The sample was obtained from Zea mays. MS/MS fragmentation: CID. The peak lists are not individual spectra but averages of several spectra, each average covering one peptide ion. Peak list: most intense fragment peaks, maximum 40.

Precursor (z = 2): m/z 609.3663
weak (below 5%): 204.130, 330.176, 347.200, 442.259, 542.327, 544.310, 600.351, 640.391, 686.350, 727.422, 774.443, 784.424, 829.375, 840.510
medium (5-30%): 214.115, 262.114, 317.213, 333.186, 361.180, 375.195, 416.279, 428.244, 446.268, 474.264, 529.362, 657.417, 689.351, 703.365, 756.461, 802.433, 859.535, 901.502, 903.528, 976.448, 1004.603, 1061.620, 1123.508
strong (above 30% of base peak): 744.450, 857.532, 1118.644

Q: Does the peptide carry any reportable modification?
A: No, none to report.

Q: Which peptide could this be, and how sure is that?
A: VGGFLSQLVLGK
P(correct): 0.99
Close rivals: -

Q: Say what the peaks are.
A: y2 (204.130); b3 (214.115); int. GGF (262.114); y3 (317.213); a4 (333.186); b4 (361.180); int. GGFL (375.195); y4 (416.279); int. SQLV (428.244); int. LSQL (442.259); a5 (446.268); b5 (474.264); y5 (529.362); prec-H2O²⁺ (600.351); y6-NH3 (640.391); y6 (657.417); b7 (689.351); y7-NH3 (727.422); y7 (744.450); a8 (774.443); b8-H2O (784.424); b8 (802.433); y8-NH3 (840.510); y8 (857.532); b9 (901.502); y9 (1004.603); y10 (1061.620); y11 (1118.644)

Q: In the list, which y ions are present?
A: y2, y3, y4, y5, y6, y7, y8, y9, y10 and y11.

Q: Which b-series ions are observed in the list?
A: b3, b4, b5, b7, b8 and b9.

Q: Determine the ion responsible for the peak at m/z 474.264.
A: m/z 474.264 is identified as b5, representing the first 5 residues (VGGFL), charge 1+.